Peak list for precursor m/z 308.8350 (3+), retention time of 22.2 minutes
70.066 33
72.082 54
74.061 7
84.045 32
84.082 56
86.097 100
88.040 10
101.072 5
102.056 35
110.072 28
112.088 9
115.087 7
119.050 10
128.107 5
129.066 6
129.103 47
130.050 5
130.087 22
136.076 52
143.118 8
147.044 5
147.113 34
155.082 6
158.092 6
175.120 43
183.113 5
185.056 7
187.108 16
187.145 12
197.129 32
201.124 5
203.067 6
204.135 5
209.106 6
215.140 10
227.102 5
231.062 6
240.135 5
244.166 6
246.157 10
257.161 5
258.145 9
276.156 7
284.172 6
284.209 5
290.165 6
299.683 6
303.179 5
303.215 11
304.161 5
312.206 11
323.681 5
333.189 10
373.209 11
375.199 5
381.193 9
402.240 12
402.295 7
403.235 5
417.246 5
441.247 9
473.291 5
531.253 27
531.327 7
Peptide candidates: not identified
Measured neutral mass: 923.483 Da

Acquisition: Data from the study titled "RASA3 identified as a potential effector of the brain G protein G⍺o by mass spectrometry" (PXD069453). Sample origin: Mus musculus. Conditions of this sample: material: whole brain lysate immunoprecipitate; treatment: anti-Gαo IP, GDP; dose: 100 µM nucleotide; extract: gel plug in-gel tryptic digest. Proteolysis: trypsin. Instrument used: Q Exactive Plus.